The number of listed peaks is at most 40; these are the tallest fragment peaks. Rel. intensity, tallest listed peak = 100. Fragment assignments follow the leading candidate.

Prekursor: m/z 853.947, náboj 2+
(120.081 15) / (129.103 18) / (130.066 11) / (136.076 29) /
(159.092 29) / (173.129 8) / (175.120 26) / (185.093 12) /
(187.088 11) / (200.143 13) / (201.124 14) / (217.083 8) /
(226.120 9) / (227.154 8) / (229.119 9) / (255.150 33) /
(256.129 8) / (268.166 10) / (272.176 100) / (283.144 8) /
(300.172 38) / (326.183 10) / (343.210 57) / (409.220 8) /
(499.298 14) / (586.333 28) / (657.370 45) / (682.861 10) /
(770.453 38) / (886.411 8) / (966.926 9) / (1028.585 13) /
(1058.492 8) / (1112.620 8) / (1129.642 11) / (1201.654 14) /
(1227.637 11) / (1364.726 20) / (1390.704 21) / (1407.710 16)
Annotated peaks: {"y1": 175.120, "y3": 343.210, "y5": 499.298, "y6": 586.333, "y7": 657.370, "y8": 770.453, "y10": 1028.585, "y11": 1129.642, "b2": 300.172, "y3-NH3": 326.183, "y11-NH3": 1112.620, "y12-NH3": 1227.637, "y13-NH3": 1390.704, "a2": 272.176, "internal DT": 217.083, "internal VPA": 268.166, "Y immonium": 136.076, "W immonium": 159.092}
Top candidate: WIYDTSK[Carbamyl]LASGVPAR
Est. probability: 90%
Formula: C77H119N21O23 | Explained intensity: 65% | Backbone bonds with an ion: 9 of 14 | Neutral mass: 1705.879 Da | Order not shown by the fragments: W1-I2, Y3-D4, S6-K7, G11-V12, P13-A14

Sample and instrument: The digesting enzyme was trypsin. Instrument: Q Exactive HF; fragmentation: HCD.